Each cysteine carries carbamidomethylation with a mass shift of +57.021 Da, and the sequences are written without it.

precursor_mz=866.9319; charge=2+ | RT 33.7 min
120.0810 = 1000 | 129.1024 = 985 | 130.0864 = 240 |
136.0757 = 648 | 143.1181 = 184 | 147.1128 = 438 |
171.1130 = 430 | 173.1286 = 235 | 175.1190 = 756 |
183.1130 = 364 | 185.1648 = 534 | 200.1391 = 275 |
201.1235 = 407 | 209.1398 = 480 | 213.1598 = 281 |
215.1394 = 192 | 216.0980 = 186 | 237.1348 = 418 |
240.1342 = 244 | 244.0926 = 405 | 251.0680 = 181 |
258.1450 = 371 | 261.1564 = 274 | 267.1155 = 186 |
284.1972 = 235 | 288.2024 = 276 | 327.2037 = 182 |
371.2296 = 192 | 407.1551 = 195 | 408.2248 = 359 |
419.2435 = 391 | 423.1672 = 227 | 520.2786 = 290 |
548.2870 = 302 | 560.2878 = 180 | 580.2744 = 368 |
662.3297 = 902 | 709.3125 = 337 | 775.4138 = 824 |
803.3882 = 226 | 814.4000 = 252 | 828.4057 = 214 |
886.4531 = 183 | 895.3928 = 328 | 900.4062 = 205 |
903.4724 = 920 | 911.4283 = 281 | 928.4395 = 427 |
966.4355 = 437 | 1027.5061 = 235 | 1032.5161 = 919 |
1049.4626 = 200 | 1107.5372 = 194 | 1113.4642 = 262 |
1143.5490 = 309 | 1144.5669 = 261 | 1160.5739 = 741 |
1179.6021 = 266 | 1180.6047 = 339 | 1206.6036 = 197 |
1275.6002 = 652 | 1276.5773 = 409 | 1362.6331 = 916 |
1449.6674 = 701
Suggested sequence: LGLSSDQEQLNEMIR
P(correct): 99%
PTMs: none; Explained intensity: 42%; Backbone bonds with an ion: 13 of 14; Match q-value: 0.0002; Observed mass: 1731.849 Da; Residues whose order the peaks leave open: L1-G2
Labelled peaks: a2 = 143.1181; b2 = 171.1130; y1 = 175.1190; internal GLS-H2O = 240.1342; internal GLS = 258.1450; b3 = 284.1972; y2 = 288.2024; b4 = 371.2296; y3 = 419.2435; y4 = 548.2870; y5 = 662.3297; y6 = 775.4138; y7-NH3 = 886.4531; y7 = 903.4724; y8 = 1032.5161; y9-NH3 = 1143.5490; y9 = 1160.5739; y10 = 1275.6002; y11 = 1362.6331; y12 = 1449.6674

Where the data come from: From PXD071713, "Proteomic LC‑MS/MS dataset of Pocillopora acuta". The sample was taken from Pocillopora acuta. Sample conditions: material: whole larvae (pool of 10); time: planula larva. Protease for the digest: trypsin. Instrument used: Q Exactive HF. Fragmentation used: HCD.